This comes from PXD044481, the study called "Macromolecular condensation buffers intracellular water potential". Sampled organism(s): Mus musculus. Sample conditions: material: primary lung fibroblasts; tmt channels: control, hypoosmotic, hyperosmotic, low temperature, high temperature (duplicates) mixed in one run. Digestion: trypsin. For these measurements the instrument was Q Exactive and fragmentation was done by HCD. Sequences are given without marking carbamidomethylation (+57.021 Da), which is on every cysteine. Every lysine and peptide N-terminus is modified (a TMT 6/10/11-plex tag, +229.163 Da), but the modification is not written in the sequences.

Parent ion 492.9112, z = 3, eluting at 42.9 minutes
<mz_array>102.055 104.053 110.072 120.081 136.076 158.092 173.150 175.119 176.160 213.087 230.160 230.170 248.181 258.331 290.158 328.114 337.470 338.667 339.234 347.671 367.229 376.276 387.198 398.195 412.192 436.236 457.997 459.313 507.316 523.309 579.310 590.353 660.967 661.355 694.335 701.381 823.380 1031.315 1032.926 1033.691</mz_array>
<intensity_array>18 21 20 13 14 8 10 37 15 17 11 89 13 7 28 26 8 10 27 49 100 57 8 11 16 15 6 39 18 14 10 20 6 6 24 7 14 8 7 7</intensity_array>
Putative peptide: HPDDEM[Oxidation]MK (60%); else HPDDEMM[Oxidation]K (40%)
The site of the modification is ambiguous.
From protein: Cartilage-associated protein (Crtap, Q9CYD3)
Residues: 174-181
Measured neutral mass: 1475.712 Da
Assignments for the first candidate:
  376.276 y1
  507.316 y2
  367.229 b1
  579.310 b3
  290.158 b3 2+
  694.335 b4
  347.671 b4 2+
  823.380 b5
  412.192 b5 2+
  590.353 y3-CH4SO
  338.667 b4-H2O 2+
  339.234 a1
  213.087 internal PD
  328.114 internal PDD
  102.055 immonium E
  104.053 immonium M
  110.072 immonium H
  230.170 tag ion